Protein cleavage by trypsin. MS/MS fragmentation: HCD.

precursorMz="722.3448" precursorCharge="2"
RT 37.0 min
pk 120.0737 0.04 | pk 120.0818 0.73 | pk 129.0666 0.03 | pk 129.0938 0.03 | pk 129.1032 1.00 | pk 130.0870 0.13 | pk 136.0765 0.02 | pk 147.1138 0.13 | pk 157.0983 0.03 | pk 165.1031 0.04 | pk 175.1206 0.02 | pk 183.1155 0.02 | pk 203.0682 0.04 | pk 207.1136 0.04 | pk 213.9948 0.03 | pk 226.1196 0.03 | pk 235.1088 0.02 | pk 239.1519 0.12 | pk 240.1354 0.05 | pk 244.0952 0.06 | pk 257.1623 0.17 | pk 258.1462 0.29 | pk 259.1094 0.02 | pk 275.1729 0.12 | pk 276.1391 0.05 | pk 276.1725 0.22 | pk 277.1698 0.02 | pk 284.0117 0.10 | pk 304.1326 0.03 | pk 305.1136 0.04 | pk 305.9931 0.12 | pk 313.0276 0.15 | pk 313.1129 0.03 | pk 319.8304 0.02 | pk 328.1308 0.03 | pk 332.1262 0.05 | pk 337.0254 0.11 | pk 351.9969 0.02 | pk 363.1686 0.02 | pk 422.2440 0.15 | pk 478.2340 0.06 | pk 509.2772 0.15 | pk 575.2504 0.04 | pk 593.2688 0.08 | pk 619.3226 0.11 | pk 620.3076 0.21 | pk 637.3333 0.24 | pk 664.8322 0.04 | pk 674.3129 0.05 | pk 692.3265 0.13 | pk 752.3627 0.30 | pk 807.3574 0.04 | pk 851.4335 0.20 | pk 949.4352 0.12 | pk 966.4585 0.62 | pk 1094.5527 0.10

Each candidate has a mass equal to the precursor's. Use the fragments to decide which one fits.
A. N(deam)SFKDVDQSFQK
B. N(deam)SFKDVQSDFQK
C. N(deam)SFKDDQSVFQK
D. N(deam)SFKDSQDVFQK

A fits best. Compare the matched b and y ions: 14 for A, 11 for B, 9 for C and 9 for D.

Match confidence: very strong
Matched peaks: [(129.1032, "y1-H2O+"), (120.0818, "imm. F"), (966.4585, "y8+"), (752.3627, "y6+"), (258.1462, "y2-NH3+"), (637.3333, "y5+"), (276.1725, "int. FK"), (620.3076, "y5-NH3+"), (851.4335, "y7+"), (257.1623, "y2-H2O+"), (509.2772, "y4+"), (422.2440, "y3+"), (692.3265, "b6+"), (147.1138, "y1+"), (130.0870, "y1-NH3+"), (275.1729, "y2+"), (949.4352, "y8-NH3+"), (619.3226, "y5-H2O+"), (1094.5527, "y9+"), (593.2688, "b5+"), (244.0952, "int. DQ"), (478.2340, "b4+"), (674.3129, "b6-H2O+"), (332.1262, "b3-H2O+"), (207.1136, "int. SF-CO"), (575.2504, "b5-H2O+"), (807.3574, "b7+"), (203.0682, "b2+"), (664.8322, "y11++"), (363.1686, "int. QSF"), (235.1088, "int. SF")]